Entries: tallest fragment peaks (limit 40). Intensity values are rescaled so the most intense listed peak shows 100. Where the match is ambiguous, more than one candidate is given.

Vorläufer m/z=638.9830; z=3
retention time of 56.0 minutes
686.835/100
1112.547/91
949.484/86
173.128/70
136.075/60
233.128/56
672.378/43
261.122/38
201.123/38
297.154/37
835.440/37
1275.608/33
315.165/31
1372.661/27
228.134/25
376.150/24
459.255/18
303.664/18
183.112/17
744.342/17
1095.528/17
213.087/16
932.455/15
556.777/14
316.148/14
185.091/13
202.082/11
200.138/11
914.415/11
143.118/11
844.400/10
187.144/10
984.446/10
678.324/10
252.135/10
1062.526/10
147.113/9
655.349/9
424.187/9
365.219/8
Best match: GGISIDPYYNYGRPNTK
Estimated confidence: high
Next best: none in contention
PTMs: none | Molecular formula: C86H127N23O27 | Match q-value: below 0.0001 | Measured neutral mass: 1913.927 Da | Residues the ladder does not order: G1-I3, G12-R13, P14-T16
Assigned peaks: 147.113 is y1 | 459.255 is y4 | 672.378 is y6 | 835.440 is y7 | 949.484 is y8 | 1112.547 is y9 | 556.777 is y9^2+ | 1275.608 is y10 | 1372.661 is y11 | 686.835 is y11^2+ | 744.342 is y12^2+ | 844.400 is y14^2+ | 228.134 is b3 | 315.165 is b4 | 655.349 is y6-17 | 932.455 is y8-17 | 1095.528 is y9-17 | 678.324 is y11-17^2+ | 297.154 is b4-18 | 200.138 is a3 | 173.128 is IS-28 internal | 183.112 is IS-18 internal | 185.091 is DP-28 internal | 201.123 is IS internal | 213.087 is DP internal | 233.128 is PY-28 internal | 261.122 is PY internal | 316.148 is SID internal | 376.150 is DPY internal | 424.187 is PYY internal | 136.075 is imm Y

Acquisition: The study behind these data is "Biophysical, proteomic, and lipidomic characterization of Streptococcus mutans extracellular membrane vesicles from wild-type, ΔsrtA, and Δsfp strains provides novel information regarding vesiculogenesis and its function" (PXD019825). Sampled organism(s): Streptococcus mutans serotype C. Proteolysis: trypsin. Run on Q Exactive HF.